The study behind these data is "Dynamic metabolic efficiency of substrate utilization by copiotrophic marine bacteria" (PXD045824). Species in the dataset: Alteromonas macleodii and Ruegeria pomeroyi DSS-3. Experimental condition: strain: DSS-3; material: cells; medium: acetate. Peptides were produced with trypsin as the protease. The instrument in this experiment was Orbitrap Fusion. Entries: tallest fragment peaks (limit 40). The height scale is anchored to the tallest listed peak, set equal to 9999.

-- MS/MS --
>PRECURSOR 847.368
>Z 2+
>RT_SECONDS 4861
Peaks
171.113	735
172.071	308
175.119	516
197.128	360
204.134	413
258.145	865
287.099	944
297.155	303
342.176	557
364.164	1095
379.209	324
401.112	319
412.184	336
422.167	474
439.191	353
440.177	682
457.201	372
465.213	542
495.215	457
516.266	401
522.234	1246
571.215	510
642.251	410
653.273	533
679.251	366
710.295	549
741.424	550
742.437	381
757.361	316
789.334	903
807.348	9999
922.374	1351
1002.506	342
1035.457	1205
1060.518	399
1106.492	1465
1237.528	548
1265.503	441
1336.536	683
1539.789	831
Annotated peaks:
204.134  y2 +GK
364.164  y3 +C[+57.0215]
465.213  y4 +T
522.234  y5 +G
653.273  y6 +M
710.295  y7 +G
807.348  y8 +P
922.374  y9 +D
1035.457  y10 +L
1106.492  y11 +A
1237.528  y12 +M
171.113  b2 +GL
342.176  b4 +GN
457.201  b5 +D
789.334  y8-H2O
439.191  b5-H2O
440.177  b5-NH3
571.215  b6-NH3
642.251  b7-NH3
172.071  int. GN
287.099  int. GND
First choice: GLGNDMALDPGMGTC[+57.0215]GK 0.99
Molecular formula: C67H112N20O25S3
Calculated mass: 1692.7270 Da
Matched intensity: 74%
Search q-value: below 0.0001
Organism: Ruegeria pomeroyi
Precursor neutral mass: 1692.721 Da
Residues the ladder does not order: G1-L2, G3-N4, G16-K17
Likely also present: SGIVAC[+57.0215]EEMAEHGFR (2+), giving y1 175.119, b3 258.145, y3 379.209, y4 516.266, y10 1265.503, y11 1336.536